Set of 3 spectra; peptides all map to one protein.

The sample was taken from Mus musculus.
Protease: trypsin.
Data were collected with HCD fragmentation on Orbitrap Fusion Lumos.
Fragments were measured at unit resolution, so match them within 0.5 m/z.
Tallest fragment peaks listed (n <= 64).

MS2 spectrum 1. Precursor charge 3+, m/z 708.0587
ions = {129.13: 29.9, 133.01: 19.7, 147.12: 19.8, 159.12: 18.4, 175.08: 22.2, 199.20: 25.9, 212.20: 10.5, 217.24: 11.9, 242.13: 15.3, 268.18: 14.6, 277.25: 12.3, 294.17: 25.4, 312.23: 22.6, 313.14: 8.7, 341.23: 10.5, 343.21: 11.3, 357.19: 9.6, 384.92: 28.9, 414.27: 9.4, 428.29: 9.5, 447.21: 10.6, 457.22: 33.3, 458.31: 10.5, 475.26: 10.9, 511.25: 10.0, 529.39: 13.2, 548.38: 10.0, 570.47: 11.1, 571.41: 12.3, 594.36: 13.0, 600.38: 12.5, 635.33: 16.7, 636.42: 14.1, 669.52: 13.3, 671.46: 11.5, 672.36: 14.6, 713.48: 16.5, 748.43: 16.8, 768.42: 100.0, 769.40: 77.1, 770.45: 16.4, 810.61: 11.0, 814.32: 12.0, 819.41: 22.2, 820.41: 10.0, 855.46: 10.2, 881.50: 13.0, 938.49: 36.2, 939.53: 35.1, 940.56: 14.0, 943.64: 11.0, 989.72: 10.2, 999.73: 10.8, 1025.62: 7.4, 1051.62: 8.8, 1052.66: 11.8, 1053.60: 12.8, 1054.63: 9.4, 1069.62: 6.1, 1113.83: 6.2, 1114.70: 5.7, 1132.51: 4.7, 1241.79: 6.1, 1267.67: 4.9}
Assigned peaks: 129.13 (y1-H2O); 147.12 (y1); 159.12 (Imm-W); 268.18 (b3-H2O); 294.17 (y2); 384.92 (y6++); 414.27 (b4); 457.22 (y3); 458.31 (y3 13C); 570.47 (y4); 600.38 (b5); 671.46 (y5); 713.48 (b6); 768.42 (y6); 855.46 (b8); 881.50 (y7); 938.49 (y8); 1051.62 (y9); 1241.79 (b12); 1267.67 (y11)
Top candidate: ATLQWIAASELGIPTIYFK
Match confidence: 99%

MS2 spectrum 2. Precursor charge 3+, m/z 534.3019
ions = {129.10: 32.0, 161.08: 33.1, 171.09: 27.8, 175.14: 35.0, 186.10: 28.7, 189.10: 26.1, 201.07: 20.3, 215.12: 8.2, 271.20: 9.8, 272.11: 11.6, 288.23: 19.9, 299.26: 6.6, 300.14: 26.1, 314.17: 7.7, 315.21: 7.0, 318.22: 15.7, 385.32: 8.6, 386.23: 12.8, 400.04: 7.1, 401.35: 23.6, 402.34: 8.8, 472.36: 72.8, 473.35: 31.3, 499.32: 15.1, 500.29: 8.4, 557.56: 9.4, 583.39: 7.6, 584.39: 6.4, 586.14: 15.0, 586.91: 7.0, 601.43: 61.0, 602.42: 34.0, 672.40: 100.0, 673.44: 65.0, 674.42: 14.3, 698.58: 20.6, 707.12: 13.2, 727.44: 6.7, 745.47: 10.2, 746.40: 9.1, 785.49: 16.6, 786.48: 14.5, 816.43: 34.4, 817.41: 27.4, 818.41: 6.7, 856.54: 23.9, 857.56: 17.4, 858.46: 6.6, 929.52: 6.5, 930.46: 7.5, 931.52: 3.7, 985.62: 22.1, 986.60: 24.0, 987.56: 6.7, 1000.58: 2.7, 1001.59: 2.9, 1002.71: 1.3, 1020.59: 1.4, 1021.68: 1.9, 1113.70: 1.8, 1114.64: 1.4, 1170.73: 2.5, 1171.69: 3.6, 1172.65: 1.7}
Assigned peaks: 161.08 (a2); 171.09 (b2-H2O); 175.14 (y1); 189.10 (b2); 271.20 (y2-NH3); 288.23 (y2); 300.14 (b3-H2O); 318.22 (b3); 401.35 (y3); 402.34 (y3 13C); 472.36 (y4); 473.35 (y4 13C); 557.56 (y10++); 583.39 (y5-H2O); 586.14 (y11++); 601.43 (y5); 672.40 (y6); 707.12 (y13++); 727.44 (b7-H2O); 745.47 (b7); 785.49 (y7); 816.43 (b8); 856.54 (y8); 929.52 (b9); 985.62 (y9); 1000.58 (b10); 1113.70 (y10); 1114.64 (y10 13C); 1170.73 (y11)
Top candidate: STELGKEAIAEALLR
Match confidence: 99%

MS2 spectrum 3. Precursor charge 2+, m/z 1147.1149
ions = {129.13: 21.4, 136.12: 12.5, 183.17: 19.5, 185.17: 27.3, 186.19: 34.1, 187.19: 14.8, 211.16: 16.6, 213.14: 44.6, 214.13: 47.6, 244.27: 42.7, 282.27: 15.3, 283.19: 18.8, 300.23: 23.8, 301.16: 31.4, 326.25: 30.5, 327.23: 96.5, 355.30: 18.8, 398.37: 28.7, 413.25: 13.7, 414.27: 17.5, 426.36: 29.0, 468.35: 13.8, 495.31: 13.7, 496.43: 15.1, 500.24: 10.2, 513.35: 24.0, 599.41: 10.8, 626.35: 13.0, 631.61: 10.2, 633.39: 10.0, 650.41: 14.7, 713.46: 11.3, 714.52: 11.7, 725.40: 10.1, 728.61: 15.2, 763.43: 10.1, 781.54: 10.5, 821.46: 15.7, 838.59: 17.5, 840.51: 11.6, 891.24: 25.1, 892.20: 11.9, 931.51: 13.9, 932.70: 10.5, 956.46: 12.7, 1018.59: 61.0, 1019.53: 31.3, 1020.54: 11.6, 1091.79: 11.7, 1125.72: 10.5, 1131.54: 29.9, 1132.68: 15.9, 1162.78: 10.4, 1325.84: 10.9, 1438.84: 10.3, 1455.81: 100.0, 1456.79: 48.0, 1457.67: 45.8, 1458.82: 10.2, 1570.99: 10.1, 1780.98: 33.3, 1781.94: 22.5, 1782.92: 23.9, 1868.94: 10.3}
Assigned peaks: 129.13 (y1-H2O); 185.17 (a2); 213.14 (b2); 244.27 (y2); 327.23 (b3); 355.30 (y3-NH3); 398.37 (a4); 426.36 (b4); 495.31 (b5-H2O); 496.43 (b5-NH3); 500.24 (y4); 513.35 (b5); 599.41 (y5); 713.46 (y6); 725.40 (b7); 728.61 (y13++); 821.46 (b8-NH3); 838.59 (b8); 891.24 (y16++); 931.51 (y8); 932.70 (y8 13C); 1018.59 (y9); 1019.53 (y9 13C); 1131.54 (y10); 1132.68 (y10 13C); 1162.78 (b11); 1438.84 (y13-NH3); 1455.81 (y13); 1456.79 (y13 13C); 1780.98 (y16); 1781.94 (y16 13C)
Top candidate: LVNVSPDLPNLISSMNVQQPK
Match confidence: 99%

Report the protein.
A-kinase anchor protein SPHKAP (Sphkap, Q6NSW3).